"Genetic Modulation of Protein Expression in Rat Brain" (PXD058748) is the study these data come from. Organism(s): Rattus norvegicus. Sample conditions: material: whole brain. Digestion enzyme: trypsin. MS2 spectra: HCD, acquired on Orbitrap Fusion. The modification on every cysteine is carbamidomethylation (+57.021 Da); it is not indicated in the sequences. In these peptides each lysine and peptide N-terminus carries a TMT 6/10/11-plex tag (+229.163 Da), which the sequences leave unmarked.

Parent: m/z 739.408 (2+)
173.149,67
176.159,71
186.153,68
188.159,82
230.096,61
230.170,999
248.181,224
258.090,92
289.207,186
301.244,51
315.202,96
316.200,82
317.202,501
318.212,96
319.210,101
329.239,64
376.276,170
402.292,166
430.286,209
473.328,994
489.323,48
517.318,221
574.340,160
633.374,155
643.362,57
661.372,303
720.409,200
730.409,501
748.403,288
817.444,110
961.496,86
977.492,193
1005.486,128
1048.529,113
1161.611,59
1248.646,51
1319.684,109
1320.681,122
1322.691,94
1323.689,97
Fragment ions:
whole tag	230.170
y2+	473.328
b1+	317.202
y4+	730.409
b5+	661.372
b6+	748.403
b3+	517.318
b2+	430.286
a6+	720.409
a8+	977.492
a1+	289.207
y1+	376.276
a2+	402.292
b4+	574.340
a5+	633.374
b8+	1005.486
y8+	1048.529
y5+	817.444
int. PC	258.090
y7+	961.496
int. PC-CO	230.096
y9+	1161.611
b5-H2O+	643.362
a3+	489.323
Interpretation: SLSGSSPCPK
Posterior probability: 0.99
Mods: only the fixed ones; Formula: C57[13C]8H110N14[15N]2O20S; Calculated mass: 1476.8012 Da; Order taken from the database: P7-C8